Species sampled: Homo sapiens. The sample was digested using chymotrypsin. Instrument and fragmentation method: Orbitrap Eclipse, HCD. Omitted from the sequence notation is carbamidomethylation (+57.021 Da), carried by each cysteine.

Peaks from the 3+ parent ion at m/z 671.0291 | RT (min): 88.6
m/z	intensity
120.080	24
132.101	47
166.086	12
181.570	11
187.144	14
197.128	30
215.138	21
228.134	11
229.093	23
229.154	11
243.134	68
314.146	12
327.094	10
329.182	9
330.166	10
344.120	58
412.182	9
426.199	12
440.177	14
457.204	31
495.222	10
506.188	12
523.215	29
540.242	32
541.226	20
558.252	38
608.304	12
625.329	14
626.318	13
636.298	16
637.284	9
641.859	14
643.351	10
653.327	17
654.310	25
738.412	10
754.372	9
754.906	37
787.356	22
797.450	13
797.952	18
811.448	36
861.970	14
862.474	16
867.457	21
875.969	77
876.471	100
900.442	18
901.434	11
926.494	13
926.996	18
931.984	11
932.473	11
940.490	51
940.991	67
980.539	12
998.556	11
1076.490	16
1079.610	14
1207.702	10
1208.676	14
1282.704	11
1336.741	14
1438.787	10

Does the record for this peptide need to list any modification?
Negative.

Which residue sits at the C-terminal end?
Residue: leucine or isoleucine (L/I).

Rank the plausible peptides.
ANQTEKDILLRPELEEL, probability 99%

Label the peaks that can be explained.
132.101 [y1] | 243.134 [y2-H2O] | 314.146 [b3] | 641.859 [b11++] | 754.906 [b13++] | 787.356 [b7] | 811.448 [b14++] | 867.457 [y7-H2O] | 875.969 [b15++] | 876.471 [b15++ 13C] | 900.442 [b8] | 931.984 [b16-NH3++] | 940.490 [b16++] | 940.991 [b16++ 13C] | 980.539 [y8-H2O] | 998.556 [y8] | 1207.702 [y10-NH3] | 1282.704 [b11]

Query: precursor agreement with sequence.
The calculated value is m/z 671.0284, and the resulting error is +1.1 ppm.